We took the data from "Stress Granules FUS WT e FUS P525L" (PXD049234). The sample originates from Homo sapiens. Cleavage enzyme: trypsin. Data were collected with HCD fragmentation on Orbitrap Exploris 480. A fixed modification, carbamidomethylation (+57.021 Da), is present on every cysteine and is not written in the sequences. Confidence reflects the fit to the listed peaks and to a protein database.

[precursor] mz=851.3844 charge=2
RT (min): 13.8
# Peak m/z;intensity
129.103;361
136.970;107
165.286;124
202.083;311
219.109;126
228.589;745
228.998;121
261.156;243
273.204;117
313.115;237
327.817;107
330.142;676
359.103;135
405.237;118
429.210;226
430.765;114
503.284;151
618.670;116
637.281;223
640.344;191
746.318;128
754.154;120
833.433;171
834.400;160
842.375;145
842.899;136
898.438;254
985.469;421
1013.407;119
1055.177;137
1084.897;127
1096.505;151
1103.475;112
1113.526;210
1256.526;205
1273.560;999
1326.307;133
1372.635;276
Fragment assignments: {"y1-H2O": 129.103, "b2": 202.083, "y2": 261.156, "b3-NH3": 313.115, "b3": 330.142, "b4": 429.210, "y4": 503.284, "y11²⁺": 637.281, "y5": 640.344, "precursor-H2O²⁺": 842.375, "y8": 898.438, "y9": 985.469, "y10-NH3": 1096.505, "y10": 1113.526, "y11-NH3": 1256.526, "y11": 1273.560, "y12": 1372.635}
Peptide call: SNQVCQSSGNHLENK, confident, 99%
Calculated monoisotopic mass: 1700.7536 Da | Bonds covered: 9 of 14 | Protein: Centriolar coiled-coil protein of 110 kDa (CCP110, O43303) | Species: Homo sapiens | Neutral mass: 1700.754 Da